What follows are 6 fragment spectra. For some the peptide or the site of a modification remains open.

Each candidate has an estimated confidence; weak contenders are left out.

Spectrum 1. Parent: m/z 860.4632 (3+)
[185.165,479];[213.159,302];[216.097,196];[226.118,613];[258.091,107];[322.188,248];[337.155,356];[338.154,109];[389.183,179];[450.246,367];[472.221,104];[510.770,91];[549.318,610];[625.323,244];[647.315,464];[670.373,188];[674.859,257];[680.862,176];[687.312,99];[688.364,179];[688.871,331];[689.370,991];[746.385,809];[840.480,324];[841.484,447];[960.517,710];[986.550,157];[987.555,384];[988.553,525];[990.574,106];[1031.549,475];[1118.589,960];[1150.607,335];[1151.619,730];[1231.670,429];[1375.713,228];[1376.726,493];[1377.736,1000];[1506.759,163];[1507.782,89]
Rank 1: AQHIVPC(+57.02)TISQLLSATLVD(-18.01)EVFR
Assignment confidence: fair, 80%
Other candidates: AQHIVPC(+57.02)TISQLLSATLVDE(-18.01)VFR [speculative, 10%]
Marked peaks for the first candidate:
- 322.19: y2+
- 647.32: y5+
- 746.39: y6+
- 960.52: y8+
- 1031.55: y9+
- 1118.59: y10+
- 1231.67: y11+
- 450.25: b4+
- 549.32: b5+
- 510.77: b9++
- 674.86: b12++
- 472.22: internal PC(+57.02)TI
- 687.31: internal PC(+57.02)TISQ

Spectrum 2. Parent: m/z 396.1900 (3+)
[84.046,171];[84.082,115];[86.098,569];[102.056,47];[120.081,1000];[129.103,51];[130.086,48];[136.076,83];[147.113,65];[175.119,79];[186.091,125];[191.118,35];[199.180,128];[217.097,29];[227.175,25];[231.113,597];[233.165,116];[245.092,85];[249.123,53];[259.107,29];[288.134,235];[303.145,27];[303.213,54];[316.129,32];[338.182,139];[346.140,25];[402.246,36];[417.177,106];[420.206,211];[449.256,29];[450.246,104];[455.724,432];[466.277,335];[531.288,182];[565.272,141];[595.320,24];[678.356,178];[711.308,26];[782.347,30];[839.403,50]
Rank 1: EFAD(-18.01)FEYRK
Assignment confidence: good, 85%
Other candidates: none
Marked peaks:
- 147.11: y1+
- 303.21: y2+
- 466.28: y3+
- 595.32: y4+
- 839.40: y6+
- 420.21: y6++
- 455.72: y7++
- 129.10: y1-H2O+
- 130.09: y1-NH3+
- 259.11: b2-H2O+
- 102.06: a1+
- 249.12: a2+
- 217.10: internal D(-18.01)F-CO
- 245.09: internal D(-18.01)F
- 316.13: internal FAD(-18.01)
- 84.05: E-H2O immonium
- 84.08: K-NH3 immonium
- 120.08: F immonium
- 136.08: Y immonium

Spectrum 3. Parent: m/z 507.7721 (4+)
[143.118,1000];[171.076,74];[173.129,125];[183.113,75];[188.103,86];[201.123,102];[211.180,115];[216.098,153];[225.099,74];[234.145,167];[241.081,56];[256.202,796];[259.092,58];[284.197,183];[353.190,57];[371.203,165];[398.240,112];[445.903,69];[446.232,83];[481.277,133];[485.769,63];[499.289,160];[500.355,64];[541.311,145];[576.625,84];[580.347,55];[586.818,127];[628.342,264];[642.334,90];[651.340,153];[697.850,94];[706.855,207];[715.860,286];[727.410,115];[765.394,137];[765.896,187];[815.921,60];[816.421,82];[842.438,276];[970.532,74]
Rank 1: (+57.02)-LLNTVEETTKDVSGLHSK
Assignment confidence: tentative, 60%
Other candidates: none
Marked peaks:
- 234.15: y2+
- 371.20: y3+
- 541.31: y5+
- 628.34: y6+
- 842.44: y8+
- 970.53: y9+
- 485.77: y9++
- 586.82: y11++
- 715.86: y13++
- 765.39: y14++
- 815.92: y15++
- 284.20: b2+
- 398.24: b3+
- 499.29: b4+
- 651.34: b11++
- 353.19: y3-H2O+
- 706.86: y13-H2O++
- 481.28: b4-H2O+
- 580.35: b5-H2O+
- 642.33: b11-H2O++
- 143.12: a1+
- 256.20: a2+
- 173.13: internal TV-CO
- 183.11: internal TV-H2O
- 188.10: internal NT-CO
- 201.12: internal TV
- 216.10: internal NT
- 225.10: internal HS
- 241.08: internal EE-H2O
- 259.09: internal EE
- 765.90: y14++ M+1
- 816.42: y15++ M+1

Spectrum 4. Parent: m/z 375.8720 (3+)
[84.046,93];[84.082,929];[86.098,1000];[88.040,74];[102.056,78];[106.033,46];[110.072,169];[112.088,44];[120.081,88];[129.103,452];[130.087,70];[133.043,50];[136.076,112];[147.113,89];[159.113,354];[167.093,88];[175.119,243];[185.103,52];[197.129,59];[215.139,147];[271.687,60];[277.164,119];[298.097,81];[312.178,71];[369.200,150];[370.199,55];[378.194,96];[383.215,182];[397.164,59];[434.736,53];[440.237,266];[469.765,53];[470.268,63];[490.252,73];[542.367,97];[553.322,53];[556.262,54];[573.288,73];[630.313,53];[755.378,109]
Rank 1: KELSDIAH(+57.02)R
Assignment confidence: good, 90%
Other candidates: none
Marked peaks:
- 175.12: y1+
- 369.20: y2+
- 185.10: y2++
- 440.24: y3+
- 553.32: y4+
- 277.16: y4++
- 755.38: y6+
- 378.19: y6++
- 434.74: y7++
- 573.29: b5+
- 490.25: y8-H2O++
- 556.26: b5-NH3+
- 370.20: p-NH3+++
- 84.05: E-H2O immonium
- 84.08: K-NH3 immonium
- 86.10: L/I immonium
- 88.04: D immonium
- 102.06: E immonium
- 110.07: H immonium
- 112.09: R-NH3 immonium

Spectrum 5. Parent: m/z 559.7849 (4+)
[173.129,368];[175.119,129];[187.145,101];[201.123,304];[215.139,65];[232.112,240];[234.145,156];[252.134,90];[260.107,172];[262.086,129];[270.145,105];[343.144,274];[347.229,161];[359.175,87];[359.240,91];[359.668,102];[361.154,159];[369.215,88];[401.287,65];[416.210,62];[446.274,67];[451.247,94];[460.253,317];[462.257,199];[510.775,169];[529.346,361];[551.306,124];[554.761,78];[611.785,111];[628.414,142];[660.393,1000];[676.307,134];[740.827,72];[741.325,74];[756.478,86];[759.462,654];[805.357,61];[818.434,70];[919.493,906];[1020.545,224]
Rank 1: HIDSAH(+57.02)LYNNEEQVGLAIR
Assignment confidence: speculative, 25%
Other candidates: H(+57.02)IDSAHLYNNEEQVGLAIR [speculative, 25%]; (+57.02)-HIDSAHLYNNEEQVGLAIR [speculative, 20%]; HID(+57.02)SAHLYNNEEQVGLAIR [speculative, 5%]
Marked peaks for the first candidate:
- 175.12: y1+
- 359.24: y3+
- 529.35: y5+
- 628.41: y6+
- 756.48: y7+
- 359.67: b6++
- 416.21: b7++
- 554.76: b9++
- 611.79: b10++
- 676.31: b11++
- 740.83: b12++
- 741.33: b12++ M+1

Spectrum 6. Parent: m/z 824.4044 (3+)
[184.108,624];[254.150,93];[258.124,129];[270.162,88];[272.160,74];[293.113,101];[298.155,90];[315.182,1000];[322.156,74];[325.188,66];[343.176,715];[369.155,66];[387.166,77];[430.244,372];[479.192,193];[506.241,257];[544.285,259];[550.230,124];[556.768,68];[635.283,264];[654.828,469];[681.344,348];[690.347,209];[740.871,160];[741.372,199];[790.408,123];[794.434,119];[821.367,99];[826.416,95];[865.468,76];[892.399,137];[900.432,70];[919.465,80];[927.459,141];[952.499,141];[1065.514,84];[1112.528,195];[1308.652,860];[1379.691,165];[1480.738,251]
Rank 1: (+57.02)-VWYEWAVTAPVC(+57.02)SAIHNPTGR
Assignment confidence: fair, 75%
Other candidates: none
Marked peaks:
- 430.24: y4+
- 544.29: y5+
- 681.34: y6+
- 794.43: y7+
- 865.47: y8+
- 952.50: y9+
- 1112.53: y10+
- 556.77: y10++
- 1308.65: y12+
- 654.83: y12++
- 1379.69: y13+
- 690.35: y13++
- 1480.74: y14+
- 740.87: y14++
- 790.41: y15++
- 343.18: b2+
- 506.24: b3+
- 635.28: b4+
- 821.37: b5+
- 892.40: b6+
- 315.18: a2+
- 254.15: internal AVT-H2O
- 258.12: internal WA
- 272.16: internal AVT
- 293.11: internal YE
- 369.16: internal EWA-H2O
- 387.17: internal EWA
- 479.19: internal WYE
- 550.23: internal YEWA
- 741.37: y14++ M+1

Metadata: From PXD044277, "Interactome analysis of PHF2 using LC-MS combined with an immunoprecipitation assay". The analysed material came from Homo sapiens. Enzyme: trypsin. Fragment spectra were generated by HCD and measured on Q Exactive.